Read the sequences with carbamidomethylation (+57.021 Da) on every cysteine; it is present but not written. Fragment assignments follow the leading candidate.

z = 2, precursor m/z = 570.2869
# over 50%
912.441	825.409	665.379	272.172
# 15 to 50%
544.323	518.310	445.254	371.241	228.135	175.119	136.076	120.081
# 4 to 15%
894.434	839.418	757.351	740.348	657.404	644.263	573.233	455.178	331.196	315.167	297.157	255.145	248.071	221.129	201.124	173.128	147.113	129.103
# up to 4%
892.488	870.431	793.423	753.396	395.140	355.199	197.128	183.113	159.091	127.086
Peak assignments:
y1+: 175.119
y2+: 272.172
y3+: 371.241
y4+: 518.310
y5+: 665.379
y6+: 825.409
y7+: 912.441
b3+: 228.135
b4+: 315.167
y2-NH3+: 255.145
y7-H2O+: 894.434
b4-H2O+: 297.157
internal-LS-CO: 173.128
internal-LS-H2O: 183.113
internal-VP: 197.128
internal-LS: 201.124
internal-SC: 248.071
internal-SCF: 395.140
internal-CFF: 455.178
imm F: 120.081
Likeliest peptide: GGLSCFFVPR
Match probability: 0.99
PTMs: only the fixed ones | Molecular formula: C52H78N14O13S | Calculated monoisotopic mass: 1138.5593 Da | Error: -0.1 ppm | Share of listed intensity explained: 77% | Cleavages seen: 7 of 9 | Neutral mass: 1138.559 Da

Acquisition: The sample was obtained from Enterobacter cloacae. Proteolytic enzyme: trypsin. Instrument | Q Exactive Plus. Fragment peaks have been charge-reduced to 1+ wherever their charge could be determined.